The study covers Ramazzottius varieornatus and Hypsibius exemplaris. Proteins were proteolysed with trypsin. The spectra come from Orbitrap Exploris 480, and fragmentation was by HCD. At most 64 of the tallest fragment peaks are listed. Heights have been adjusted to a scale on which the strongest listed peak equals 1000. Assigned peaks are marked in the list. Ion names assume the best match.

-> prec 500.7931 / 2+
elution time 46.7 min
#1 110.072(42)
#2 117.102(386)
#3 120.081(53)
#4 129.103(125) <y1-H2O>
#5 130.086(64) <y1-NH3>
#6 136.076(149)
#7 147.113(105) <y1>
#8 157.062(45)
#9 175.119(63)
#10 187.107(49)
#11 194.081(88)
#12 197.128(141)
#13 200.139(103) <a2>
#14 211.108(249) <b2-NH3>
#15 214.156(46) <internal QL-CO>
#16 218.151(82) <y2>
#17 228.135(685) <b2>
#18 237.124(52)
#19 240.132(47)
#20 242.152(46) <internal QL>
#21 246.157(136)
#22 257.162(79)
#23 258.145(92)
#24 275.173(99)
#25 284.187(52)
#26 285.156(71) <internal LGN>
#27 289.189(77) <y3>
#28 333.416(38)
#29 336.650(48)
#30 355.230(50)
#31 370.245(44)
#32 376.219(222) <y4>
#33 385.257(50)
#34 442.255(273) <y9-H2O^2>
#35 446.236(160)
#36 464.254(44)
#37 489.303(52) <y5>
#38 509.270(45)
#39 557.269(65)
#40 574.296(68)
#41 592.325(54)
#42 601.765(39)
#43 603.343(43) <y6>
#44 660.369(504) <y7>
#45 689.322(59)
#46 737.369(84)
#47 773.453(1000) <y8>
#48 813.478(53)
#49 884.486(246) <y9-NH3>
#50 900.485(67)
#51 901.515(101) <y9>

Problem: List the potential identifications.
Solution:
  VQLGNISAAK (almost certain)

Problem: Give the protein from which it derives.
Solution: T-complex protein 1 subunit gamma (RvY_17072-1, A0A1D1W0U5, Ramazzottius varieornatus), residues 23 to 32.

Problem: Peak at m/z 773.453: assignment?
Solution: Identity of m/z 773.453: y8 - the last 8 residues (LGNISAAK), charge 1+.

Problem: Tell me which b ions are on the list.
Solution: b2.

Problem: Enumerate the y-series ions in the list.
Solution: y1, y2, y3, y4, y5, y6, y7, y8 and y9.